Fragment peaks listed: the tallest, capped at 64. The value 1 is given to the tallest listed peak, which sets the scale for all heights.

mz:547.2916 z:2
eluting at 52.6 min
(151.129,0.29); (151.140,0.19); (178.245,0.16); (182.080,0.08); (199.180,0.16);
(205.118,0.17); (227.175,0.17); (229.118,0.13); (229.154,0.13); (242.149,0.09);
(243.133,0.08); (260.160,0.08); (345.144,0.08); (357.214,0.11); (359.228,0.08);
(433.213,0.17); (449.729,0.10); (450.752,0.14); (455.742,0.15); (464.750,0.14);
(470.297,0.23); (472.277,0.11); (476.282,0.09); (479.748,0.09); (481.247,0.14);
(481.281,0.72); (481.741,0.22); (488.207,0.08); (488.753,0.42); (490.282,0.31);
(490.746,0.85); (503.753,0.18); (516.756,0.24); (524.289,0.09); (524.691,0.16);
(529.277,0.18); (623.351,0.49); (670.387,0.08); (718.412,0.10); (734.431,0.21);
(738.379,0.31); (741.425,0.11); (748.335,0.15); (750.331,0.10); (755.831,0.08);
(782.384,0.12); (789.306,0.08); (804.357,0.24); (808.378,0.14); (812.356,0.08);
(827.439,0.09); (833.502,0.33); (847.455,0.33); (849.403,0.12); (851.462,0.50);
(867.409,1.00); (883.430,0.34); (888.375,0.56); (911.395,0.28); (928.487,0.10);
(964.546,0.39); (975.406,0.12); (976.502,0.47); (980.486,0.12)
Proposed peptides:
- ILDKFTEEV	firm, 99%
Modifications: none
Precursor mass error: -1.5 ppm
Matched intensity: 33%
Protein's organism: Homo sapiens
Observed mass: 1092.569 Da
Peak labels:
y7: 867.409
y8++: 490.746
b8: 976.502
b8++: 488.753
b7: 847.455
b4: 470.297
y8-H2O++: 481.741
b2: 227.175
a2: 199.180
y2-H2O: 229.118
y8: 980.486
y7-H2O: 849.403
int(LDK): 357.214
b6: 718.412
b8-H2O++: 479.748

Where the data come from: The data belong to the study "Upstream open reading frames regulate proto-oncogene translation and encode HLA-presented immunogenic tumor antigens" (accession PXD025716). This one is from Homo sapiens. Sample details: material: CD34-enriched hematopoietic progenitor cells from mobilized blood; clinical group: benign (no hematological malignancy); extract: HLA class I peptides (W6/32 immunoaffinity); method: nano-LC-MS/MS, Orbitrap Fusion Lumos, CID, positive. The experiment did not involve protease digestion of the sample. Acquired with CID fragmentation.